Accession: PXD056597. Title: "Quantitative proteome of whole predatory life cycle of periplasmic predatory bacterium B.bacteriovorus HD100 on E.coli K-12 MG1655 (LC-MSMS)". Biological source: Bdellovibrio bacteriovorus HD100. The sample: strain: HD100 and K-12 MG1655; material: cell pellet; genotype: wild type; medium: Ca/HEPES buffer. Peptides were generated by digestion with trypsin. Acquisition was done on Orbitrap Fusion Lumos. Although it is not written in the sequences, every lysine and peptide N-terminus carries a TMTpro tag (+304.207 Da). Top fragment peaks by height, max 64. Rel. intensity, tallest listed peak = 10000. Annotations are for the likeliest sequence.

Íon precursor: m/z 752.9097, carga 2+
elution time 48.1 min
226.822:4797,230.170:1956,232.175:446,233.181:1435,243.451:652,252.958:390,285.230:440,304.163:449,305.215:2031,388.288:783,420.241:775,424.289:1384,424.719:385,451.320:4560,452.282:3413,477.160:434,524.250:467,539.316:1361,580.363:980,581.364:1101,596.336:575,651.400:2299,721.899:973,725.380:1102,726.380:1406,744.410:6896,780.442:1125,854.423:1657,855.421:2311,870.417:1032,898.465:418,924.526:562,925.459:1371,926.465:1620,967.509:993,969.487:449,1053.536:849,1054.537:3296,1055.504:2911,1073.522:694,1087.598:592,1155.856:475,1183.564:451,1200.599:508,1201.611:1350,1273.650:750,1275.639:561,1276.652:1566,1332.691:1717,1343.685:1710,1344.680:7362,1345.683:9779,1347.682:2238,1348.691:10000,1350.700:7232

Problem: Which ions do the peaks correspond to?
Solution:
  451.320 y1 +K
  580.363 y2 +E
  651.400 y3 +A
  780.442 y4 +E
  1053.536 y7 +SGE
  452.282 b1 +F
  539.316 b2 +S
  596.336 b3 +G
  725.380 b4 +E
  854.423 b5 +E
  925.459 b6 +A
  424.289 a1
  305.215 intact tag

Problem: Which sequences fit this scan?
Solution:
1) FSGEEAEK	0.99